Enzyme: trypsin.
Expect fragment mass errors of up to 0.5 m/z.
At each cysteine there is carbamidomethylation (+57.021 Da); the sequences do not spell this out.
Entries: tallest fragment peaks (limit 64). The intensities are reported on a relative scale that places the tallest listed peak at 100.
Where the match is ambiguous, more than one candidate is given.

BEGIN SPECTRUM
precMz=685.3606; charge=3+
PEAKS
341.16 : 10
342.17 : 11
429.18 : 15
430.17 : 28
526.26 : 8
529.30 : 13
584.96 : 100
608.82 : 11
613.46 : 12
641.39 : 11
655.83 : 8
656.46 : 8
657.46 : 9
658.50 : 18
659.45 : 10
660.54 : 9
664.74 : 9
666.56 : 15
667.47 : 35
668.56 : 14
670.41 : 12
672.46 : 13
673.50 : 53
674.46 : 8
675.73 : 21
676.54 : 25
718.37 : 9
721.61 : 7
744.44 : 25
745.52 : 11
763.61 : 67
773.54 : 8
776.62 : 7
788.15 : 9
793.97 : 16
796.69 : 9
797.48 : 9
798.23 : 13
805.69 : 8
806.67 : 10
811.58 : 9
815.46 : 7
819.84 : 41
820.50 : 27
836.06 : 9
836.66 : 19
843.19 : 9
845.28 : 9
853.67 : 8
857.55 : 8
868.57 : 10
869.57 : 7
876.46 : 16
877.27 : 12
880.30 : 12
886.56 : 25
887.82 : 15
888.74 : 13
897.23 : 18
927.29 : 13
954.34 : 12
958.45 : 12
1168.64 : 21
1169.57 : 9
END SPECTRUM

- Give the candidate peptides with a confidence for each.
  NSTIIFPLPIDVM(ox)ATFMK
How sure: 0.85
Not ruled out: NSTIIFPLPIDVMATFM(ox)K, 0.15
The doubt is over which residue is modified.

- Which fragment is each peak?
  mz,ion
526.26,y4+
744.44,y6+
958.45,y8+
1168.64,y10+
584.96,y10++
641.39,y11++
763.61,y13++
819.84,y14++
876.46,y15++
927.29,y16++
529.30,b5+
676.54,b6+
773.54,b7+
886.56,b8+
815.46,b15++
658.50,b6-H2O+
868.57,b8-H2O+
806.67,b15-H2O++
659.45,b6-H2O+ isotope
745.52,y6+ isotope
1169.57,y10+ isotope

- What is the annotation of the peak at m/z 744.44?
  It is y6+ at m/z 744.44: the last 6 residues (MATFMK), charge 1+.